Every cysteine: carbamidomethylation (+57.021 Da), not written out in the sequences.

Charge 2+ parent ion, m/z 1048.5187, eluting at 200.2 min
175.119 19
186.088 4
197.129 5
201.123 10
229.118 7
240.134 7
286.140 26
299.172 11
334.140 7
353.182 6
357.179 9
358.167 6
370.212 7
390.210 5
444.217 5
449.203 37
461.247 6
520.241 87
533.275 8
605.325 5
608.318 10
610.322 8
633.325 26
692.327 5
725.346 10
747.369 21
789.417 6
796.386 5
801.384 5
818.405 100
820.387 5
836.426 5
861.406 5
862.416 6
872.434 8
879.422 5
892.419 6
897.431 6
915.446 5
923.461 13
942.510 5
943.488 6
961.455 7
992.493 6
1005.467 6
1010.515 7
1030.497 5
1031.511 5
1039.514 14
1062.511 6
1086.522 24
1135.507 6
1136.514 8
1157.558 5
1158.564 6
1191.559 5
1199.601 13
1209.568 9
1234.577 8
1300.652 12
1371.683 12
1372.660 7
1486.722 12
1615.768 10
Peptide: [Gln->pyro-Glu]-QLQKEDATIYSEVFATNR
Est. probability: 0.99
Modifications: cyclisation to pyroglutamate on the N-terminus
Error: +0.3 ppm
Share of listed intensity explained: 47%
Order not shown by the fragments: Q1-Q3, E12-V13, T16-N17
Ions assigned: y(1) (175.119) | a(2) (197.129) | internal EV-CO (201.123) | internal EV (229.118) | b(3) (353.182) | y(3) (390.210) | y(4)-NH3 (444.217) | y(4) (461.247) | y(5) (608.318) | b(5) (610.322) | b(6) (725.346) | b(7) (796.386) | b(14)²⁺ (818.405) | y(7) (836.426) | y(15)²⁺ (872.434) | b(8)-H2O (879.422) | b(8) (897.431) | y(8) (923.461) | b(17)²⁺ (961.455) | b(9)-H2O (992.493) | b(9) (1010.515) | precursor-H2O²⁺ (1039.514) | y(9) (1086.522) | y(10) (1199.601) | y(11) (1300.652) | y(12) (1371.683) | y(13) (1486.722) | y(14) (1615.768)

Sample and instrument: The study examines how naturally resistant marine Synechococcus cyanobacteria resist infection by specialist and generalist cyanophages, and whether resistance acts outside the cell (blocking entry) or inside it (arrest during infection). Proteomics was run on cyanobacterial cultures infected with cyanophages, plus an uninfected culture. Sample details: organism: Synechococcus; treatment: cyanophage infection. Proteolysis was carried out with trypsin. Peptides were fragmented with HCD and the spectra were recorded on Q Exactive.